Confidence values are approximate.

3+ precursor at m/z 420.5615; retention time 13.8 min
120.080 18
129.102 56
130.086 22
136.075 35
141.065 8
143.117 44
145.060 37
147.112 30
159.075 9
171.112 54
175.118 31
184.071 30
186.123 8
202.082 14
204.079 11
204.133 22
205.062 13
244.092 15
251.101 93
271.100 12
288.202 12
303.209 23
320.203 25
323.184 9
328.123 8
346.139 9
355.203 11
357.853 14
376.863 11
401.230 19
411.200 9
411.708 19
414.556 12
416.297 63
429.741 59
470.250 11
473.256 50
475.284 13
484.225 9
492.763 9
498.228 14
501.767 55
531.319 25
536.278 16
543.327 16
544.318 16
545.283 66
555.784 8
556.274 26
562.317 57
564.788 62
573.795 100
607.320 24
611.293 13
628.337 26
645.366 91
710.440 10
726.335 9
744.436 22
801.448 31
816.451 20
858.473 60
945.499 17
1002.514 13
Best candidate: LGSGSGGVNDIRK
Confidence in the match: very high
Elemental formula: C51H90N18O19; Calculated mass: 1258.6630 Da; Explained intensity: 64%; Cleavages seen: 12 of 12; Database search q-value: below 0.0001; Protein's organism: Caenorhabditis elegans; Precursor neutral mass: 1258.663 Da; Residues whose order the peaks leave open: none
Fragment annotation:
mz,ion
573.80,y12++
645.37,y5
545.28,y11++
416.30,y3
564.79,y12-H2O++
858.47,y8
429.74,y8++
129.10,y1-H2O
501.77,y10++
171.11,b2
473.26,y9++
143.12,a2
145.06,GS internal
801.45,y7
184.07,GSG-H2O internal
147.11,y1
628.34,y5-NH3
531.32,y4
303.21,y2
130.09,y1-NH3
744.44,y6
401.23,y7++
945.50,y9
536.28,y11-H2O++
498.23,b7-H2O
202.08,GSG internal
1002.51,y10
414.56,p-H2O+++
323.18,y5++
492.76,y10-H2O++

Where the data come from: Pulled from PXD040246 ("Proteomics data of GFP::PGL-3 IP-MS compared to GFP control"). The material is from Caenorhabditis elegans. Sample conditions: material: embryos; treatment: heat stress (26 °C); extract: GFP-Trap immunoprecipitation. The proteins had been digested by trypsin. How were the spectra acquired? On Orbitrap Exploris 480, using HCD.